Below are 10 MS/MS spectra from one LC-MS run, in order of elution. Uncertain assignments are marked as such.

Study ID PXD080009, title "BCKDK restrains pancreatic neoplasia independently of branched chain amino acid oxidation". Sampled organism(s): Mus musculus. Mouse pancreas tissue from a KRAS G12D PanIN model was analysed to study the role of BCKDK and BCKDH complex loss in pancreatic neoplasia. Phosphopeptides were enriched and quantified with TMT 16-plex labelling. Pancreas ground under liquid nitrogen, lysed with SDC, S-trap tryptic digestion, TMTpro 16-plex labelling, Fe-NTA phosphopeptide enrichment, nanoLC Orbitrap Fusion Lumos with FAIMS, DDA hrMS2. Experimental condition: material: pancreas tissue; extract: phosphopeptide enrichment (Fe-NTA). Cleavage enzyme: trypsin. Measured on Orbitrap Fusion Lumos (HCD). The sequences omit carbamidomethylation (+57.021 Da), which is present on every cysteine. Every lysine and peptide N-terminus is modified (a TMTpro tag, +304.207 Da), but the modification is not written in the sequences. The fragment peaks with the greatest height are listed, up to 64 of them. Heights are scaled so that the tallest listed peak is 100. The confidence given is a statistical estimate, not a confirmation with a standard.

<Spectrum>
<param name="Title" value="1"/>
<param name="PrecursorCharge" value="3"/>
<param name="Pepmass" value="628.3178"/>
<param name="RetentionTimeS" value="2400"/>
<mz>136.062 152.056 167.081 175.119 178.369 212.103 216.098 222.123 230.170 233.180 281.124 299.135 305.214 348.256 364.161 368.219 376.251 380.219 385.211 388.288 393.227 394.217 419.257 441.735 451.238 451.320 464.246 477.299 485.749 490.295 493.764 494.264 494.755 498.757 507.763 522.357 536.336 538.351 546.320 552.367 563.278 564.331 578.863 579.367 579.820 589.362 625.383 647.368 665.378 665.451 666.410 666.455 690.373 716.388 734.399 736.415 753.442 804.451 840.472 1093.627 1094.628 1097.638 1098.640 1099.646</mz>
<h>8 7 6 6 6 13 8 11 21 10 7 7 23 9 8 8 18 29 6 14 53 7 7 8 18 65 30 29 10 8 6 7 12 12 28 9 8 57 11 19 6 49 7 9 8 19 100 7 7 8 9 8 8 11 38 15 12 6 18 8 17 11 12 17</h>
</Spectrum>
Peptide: ATSTS[Phospho]PNSQSSK, 98%
Mass error: -0.8 ppm
Bond coverage: 9 of 11
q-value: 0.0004
Protein: Protein PRRC2C (Prrc2c, Q3TLH4)
Identified fragments:
451.320: y1
538.351: y2
625.383: y3
753.442: y4
840.472: y5
376.251: b1
477.299: b2
564.331: b3
665.378: b4
736.415: y4-NH3
368.219: y4-H2O++
546.320: b3-H2O
647.368: b4-H2O
734.399: b5-H3PO4
348.256: a1
536.336: a3
212.103: int. PN
216.098: int. SQ
281.124: int. PNS-H2O
299.135: int. PNS
305.214: tag ion

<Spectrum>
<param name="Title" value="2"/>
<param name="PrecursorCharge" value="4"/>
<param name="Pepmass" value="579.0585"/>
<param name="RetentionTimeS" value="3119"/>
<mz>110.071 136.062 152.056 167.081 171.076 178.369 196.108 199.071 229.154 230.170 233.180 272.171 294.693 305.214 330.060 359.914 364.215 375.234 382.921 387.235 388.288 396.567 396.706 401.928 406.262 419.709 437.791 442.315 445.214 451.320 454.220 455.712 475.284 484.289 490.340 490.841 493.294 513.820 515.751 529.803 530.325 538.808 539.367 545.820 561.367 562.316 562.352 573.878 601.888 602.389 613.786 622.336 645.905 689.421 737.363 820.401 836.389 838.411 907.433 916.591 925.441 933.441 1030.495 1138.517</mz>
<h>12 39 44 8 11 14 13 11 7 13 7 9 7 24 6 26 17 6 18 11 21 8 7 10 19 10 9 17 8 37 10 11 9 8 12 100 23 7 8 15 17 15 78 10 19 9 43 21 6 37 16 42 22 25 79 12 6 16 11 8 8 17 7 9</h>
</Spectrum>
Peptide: TSEDTSSGS[Phospho]PPKK, 99%
Mass error: -1.5 ppm
Bond coverage: 10 of 12
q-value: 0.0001
Protein: Apoptosis inhibitor 5 (Api5, O35841)
Identified fragments:
451.320: y1
442.315: y2++
490.841: y3++
539.367: y4++
359.914: y4+++
406.262: b1
493.294: b2
622.336: b3
737.363: b4
838.411: b5
925.441: b6
573.878: y5-H3PO4++
602.389: y6-H3PO4++
645.905: y7-H3PO4++
689.421: y8-H3PO4++
475.284: b2-H2O
820.401: b5-H2O
907.433: b6-H2O
1138.517: b9-H3PO4
305.214: tag ion

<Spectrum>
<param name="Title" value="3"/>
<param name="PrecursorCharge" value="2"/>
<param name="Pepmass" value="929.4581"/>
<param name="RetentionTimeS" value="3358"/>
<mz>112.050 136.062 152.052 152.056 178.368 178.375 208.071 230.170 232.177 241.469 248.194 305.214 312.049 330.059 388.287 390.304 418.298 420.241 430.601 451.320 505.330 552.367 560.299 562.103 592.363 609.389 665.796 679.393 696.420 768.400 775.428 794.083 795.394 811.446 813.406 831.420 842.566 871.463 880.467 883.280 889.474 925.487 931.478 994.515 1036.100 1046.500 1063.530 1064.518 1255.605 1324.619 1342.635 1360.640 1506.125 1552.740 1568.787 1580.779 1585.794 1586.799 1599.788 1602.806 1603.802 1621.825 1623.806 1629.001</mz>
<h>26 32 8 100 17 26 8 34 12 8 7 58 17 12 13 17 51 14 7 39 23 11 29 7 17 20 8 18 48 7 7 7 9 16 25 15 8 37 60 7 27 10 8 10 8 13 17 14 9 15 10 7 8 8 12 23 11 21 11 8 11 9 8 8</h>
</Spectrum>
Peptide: LSSSSS[Phospho]NDSGTK, 70%; else LSSSS[Phospho]SNDSGTK, 25%
Protein: AHNAK nucleoprotein (Ahnak, E9Q616)
Identified fragments (best match):
451.320: y1
552.367: y2
609.389: y3
696.420: y4
811.446: y5
925.487: y6
418.298: b1
505.330: b2
592.363: b3
679.393: b4
994.515: y7-H3PO4
1255.605: y10-H3PO4
1342.635: y11-H3PO4
1064.518: b8-H3PO4
390.304: a1
880.467: prec-H3PO4++
305.214: tag ion

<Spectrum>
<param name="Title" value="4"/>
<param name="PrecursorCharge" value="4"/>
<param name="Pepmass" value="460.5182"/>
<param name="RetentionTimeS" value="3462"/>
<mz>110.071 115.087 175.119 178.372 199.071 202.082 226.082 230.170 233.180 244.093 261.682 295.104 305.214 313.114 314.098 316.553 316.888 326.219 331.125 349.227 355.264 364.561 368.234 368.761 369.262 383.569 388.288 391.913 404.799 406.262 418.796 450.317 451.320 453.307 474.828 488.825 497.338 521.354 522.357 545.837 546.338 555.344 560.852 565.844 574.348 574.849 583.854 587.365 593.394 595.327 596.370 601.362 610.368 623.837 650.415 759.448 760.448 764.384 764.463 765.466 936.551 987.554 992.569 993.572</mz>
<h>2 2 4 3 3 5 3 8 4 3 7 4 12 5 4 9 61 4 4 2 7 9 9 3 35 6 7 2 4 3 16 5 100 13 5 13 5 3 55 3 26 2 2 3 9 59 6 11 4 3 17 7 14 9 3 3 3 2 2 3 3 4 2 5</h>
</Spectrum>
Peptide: KVS[Phospho]ADGAAK, 99%
Mass error: -2.6 ppm
Bond coverage: 6 of 8
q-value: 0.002
Protein: Non-histone chromosomal protein HMG-14 (Hmgn1, P18608)
Identified fragments:
451.320: y1
522.357: y2
261.682: y2++
593.394: y3
650.415: y4
369.262: b1++
418.796: b2++
595.327: b5++
623.837: b6++
453.307: b3-H3PO4++
488.825: b4-H3PO4++
546.338: b5-H3PO4++
574.849: b6-H3PO4++
610.368: b7-H3PO4++
244.093: int. ADG
305.214: tag ion

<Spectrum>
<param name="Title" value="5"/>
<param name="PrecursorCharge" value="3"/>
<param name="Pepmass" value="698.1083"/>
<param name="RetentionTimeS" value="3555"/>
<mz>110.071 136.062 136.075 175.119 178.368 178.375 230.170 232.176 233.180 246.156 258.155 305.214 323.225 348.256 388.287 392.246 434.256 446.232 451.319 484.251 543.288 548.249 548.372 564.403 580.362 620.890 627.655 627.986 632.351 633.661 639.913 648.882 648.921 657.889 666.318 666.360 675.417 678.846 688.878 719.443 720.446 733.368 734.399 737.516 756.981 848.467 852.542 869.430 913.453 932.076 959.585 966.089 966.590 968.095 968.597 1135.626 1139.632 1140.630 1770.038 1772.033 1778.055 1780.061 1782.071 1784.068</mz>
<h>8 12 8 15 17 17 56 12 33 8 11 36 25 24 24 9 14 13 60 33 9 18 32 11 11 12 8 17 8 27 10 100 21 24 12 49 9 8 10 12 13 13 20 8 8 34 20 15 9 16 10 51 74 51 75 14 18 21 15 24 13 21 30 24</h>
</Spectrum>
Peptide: KDKVEEK, 90%
Mass error: -0.7 ppm
Bond coverage: 4 of 6
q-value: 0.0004
Protein: Parathymosin (Ptms, Q9D0J8)
Identified fragments:
451.319: y1
580.362: y2
620.890: y5++
737.516: b1
852.542: b2
756.981: b5++
305.214: tag ion

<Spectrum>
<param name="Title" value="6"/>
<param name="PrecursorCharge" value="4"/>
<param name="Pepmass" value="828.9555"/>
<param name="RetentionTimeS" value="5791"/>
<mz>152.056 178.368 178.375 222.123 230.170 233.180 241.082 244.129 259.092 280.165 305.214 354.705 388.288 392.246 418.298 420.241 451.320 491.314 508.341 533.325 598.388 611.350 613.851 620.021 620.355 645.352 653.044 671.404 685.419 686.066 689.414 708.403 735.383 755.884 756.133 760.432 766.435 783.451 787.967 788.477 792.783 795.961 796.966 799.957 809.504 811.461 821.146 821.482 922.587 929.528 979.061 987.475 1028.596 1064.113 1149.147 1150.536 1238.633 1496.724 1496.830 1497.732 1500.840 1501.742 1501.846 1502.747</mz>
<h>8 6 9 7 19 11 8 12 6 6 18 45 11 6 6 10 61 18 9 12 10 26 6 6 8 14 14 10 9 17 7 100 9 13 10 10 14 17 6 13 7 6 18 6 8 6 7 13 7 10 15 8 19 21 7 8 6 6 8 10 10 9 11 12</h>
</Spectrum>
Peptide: MERPGPGIKPGEVVATS[Phospho]PLPCK, 80%; else MERPGPGIKPGEVVAT[Phospho]SPLPCK, 10%
Protein: Inositol-3-phosphate synthase 1 (Isyna1, Q9JHU9)
Identified fragments (best match):
451.320: y1
611.350: y2
708.403: y3
354.705: y3++
821.482: y4
787.967: b9++
929.528: b12++
620.021: b12+++
979.061: b13++
653.044: b13+++
1028.596: b14++
686.066: b14+++
1064.113: b15++
1149.147: b17-H3PO4++
305.214: tag ion
620.355: b12+++ iso1

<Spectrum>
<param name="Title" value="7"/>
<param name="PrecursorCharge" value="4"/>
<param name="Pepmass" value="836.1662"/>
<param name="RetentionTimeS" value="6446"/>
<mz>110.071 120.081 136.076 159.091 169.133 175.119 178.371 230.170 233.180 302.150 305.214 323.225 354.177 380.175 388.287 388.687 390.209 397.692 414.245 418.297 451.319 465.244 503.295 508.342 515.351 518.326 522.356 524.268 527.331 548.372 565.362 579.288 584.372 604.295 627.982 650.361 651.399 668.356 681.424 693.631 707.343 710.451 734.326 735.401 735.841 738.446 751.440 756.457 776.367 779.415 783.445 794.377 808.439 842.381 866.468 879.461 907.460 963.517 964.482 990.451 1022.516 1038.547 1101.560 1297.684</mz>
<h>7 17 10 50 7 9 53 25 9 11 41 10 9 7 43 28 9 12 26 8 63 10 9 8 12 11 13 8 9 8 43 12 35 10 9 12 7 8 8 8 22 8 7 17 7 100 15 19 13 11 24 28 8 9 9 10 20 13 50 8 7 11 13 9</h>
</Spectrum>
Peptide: CNQSLGWGDSSKPVSS[Phospho]PDWNK, 60%; else CNQSLGWGDSSKPVS[Phospho]SPDWNK, 20%; else CNQSLGWGDS[Phospho]SKPVSSPDWNK, 10%; else CNQSLGWGDSS[Phospho]KPVSSPDWNK, 5%
Protein: Trinucleotide repeat-containing gene 6A protein (Tnrc6a, Q3UHK8)
Identified fragments (best match):
451.319: y1
565.362: y2
751.440: y3
866.468: y4
963.517: y5
465.244: b1
579.288: b2
707.343: b3
794.377: b4
907.460: b5
964.482: b6
776.367: b4-H2O
879.461: a5
159.091: immonium W
305.214: tag ion

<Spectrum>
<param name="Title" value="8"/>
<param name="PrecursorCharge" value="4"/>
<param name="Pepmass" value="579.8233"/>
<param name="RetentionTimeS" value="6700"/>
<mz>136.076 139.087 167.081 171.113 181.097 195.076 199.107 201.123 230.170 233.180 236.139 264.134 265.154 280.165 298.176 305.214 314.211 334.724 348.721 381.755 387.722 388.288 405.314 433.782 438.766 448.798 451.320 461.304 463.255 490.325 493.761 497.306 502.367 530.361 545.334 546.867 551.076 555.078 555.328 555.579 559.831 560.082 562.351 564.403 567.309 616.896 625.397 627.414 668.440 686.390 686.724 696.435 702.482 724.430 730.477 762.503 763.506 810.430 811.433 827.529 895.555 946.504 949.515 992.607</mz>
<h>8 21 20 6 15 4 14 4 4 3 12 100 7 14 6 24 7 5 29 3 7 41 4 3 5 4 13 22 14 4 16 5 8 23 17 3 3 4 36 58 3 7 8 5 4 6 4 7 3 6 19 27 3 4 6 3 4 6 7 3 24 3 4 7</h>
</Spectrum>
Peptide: KEILAS[Phospho]PDRLWGSR, 90%
Mass error: -0.3 ppm
Bond coverage: 5 of 13
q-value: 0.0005
Protein: 182 kDa tankyrase-1-binding protein (Tnks1bp1, P58871)
Identified fragments:
387.722: y6++
493.761: y8++
433.782: b2++
490.325: b3++
546.867: b4++
616.896: b6-H3PO4++
555.328: prec-H3PO4++++
305.214: tag ion
555.579: prec-H3PO4++++ iso1

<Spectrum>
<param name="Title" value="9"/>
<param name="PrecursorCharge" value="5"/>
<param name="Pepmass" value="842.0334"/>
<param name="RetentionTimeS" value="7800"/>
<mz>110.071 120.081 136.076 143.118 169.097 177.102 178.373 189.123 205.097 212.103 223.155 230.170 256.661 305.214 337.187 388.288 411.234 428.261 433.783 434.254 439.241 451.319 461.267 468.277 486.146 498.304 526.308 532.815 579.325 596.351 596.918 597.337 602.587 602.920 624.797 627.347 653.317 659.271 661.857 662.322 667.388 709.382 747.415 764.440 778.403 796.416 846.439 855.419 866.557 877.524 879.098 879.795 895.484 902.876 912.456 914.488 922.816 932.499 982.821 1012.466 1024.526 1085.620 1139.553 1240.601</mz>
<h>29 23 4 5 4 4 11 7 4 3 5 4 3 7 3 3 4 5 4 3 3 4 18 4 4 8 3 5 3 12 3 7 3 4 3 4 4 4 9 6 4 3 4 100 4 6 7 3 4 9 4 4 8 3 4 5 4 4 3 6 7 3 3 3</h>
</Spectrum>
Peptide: SS[Phospho]PQLDPLRKS[Phospho]PTMEQAVQTASAHLPAPAPVGR, 35%; else SS[Phospho]PQLDPLRKSPTMEQAVQTAS[Phospho]AHLPAPAPVGR, 15%; else S[Phospho]SPQLDPLRKS[Phospho]PTMEQAVQTASAHLPAPAPVGR, 15%; else S[Phospho]SPQLDPLRKSPTMEQAVQTAS[Phospho]AHLPAPAPVGR, 5%; else anything else, 30%
Identified fragments (best match):
428.261: y4
596.351: y6
667.388: y7
764.440: y8
877.524: y9
1085.620: y11
1012.466: b6
855.419: b16+++
879.098: b17+++
411.234: y4-NH3
579.325: y6-NH3
747.415: y8-NH3
461.267: b2-H3PO4
914.488: b6-H3PO4
169.097: int. PA
337.187: int. PAPA
110.071: immonium H
305.214: tag ion

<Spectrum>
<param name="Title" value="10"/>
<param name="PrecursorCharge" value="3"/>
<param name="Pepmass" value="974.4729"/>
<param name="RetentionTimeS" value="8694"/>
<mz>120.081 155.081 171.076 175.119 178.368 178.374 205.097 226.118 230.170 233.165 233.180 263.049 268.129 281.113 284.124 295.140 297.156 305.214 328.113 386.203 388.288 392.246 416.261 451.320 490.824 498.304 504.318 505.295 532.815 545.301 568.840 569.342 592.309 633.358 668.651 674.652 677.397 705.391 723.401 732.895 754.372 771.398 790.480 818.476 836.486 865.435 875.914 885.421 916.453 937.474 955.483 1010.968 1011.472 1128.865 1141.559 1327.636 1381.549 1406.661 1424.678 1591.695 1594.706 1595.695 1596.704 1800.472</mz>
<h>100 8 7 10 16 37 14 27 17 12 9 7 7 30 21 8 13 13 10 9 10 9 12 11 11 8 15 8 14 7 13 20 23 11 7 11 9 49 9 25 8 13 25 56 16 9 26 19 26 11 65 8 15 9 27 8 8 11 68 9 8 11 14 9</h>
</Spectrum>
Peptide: SMS[Phospho]LIPTSPQAPGEWPSPEELGAR, 85%; else SMSLIPTS[Phospho]PQAPGEWPSPEELGAR, 10%
Mass error: -1.2 ppm
Bond coverage: 10 of 23
Protein: Protein Smaug homolog 2 (Samd4b, Q80XS6)
Identified fragments (best match):
175.119: y1
416.261: y4
545.301: y5
771.398: y7
386.203: y7++
955.483: y9
1141.559: y10
1327.636: y12
1424.678: y13
392.246: b1
916.453: b5
754.372: y7-NH3
937.474: y9-H2O
1406.661: y13-H2O
592.309: b3-H3PO4
705.391: b4-H3PO4
818.476: b5-H3PO4
226.118: int. APG
284.124: int. PGE
297.156: int. PQA
305.214: tag ion